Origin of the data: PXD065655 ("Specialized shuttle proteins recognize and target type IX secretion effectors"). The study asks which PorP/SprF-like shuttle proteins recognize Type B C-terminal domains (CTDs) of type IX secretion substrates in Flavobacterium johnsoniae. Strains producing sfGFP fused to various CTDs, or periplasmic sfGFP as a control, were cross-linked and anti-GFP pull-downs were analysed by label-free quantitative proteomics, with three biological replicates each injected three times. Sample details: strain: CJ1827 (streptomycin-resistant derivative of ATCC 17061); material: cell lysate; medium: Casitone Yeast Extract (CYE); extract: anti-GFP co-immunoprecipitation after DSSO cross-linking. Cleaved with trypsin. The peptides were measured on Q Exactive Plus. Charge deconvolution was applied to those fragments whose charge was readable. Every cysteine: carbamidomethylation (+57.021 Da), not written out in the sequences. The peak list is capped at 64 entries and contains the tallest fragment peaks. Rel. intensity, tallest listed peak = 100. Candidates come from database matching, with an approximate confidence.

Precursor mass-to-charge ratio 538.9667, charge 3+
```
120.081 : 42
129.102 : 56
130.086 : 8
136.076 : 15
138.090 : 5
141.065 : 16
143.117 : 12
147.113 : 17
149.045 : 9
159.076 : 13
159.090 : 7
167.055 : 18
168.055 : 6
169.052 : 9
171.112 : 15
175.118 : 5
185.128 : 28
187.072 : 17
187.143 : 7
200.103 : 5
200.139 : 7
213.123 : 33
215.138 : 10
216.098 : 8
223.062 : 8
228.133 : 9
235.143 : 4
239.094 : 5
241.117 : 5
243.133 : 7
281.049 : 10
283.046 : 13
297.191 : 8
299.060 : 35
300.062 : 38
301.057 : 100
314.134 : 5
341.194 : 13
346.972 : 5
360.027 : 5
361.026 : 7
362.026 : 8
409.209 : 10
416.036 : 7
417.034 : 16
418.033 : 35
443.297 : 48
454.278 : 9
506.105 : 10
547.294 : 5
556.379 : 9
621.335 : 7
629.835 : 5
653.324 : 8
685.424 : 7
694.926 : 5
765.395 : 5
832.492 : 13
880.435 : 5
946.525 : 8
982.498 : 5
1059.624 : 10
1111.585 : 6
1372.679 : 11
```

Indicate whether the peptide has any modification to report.
No.

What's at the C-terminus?
K (lysine).

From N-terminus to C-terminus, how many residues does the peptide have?
15 residues long.

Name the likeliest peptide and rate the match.
ADAQGILNFEIPAKK [99%]

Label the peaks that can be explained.
mz,ion
120.081,Imm-F
129.102,y1-H2O
130.086,y1-NH3
147.113,y1
159.076,a2
187.072,b2
297.191,int. PAK
443.297,y4
556.379,y5
685.424,y6
765.395,b8-H2O
832.492,y7
946.525,y8
1059.624,y9

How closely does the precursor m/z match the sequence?
The calculated m/z is 538.9665, so the error is +0.3 ppm.

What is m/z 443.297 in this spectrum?
m/z 443.297 is y4: the last 4 residues (PAKK), charge 1+.

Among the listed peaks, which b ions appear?
b2.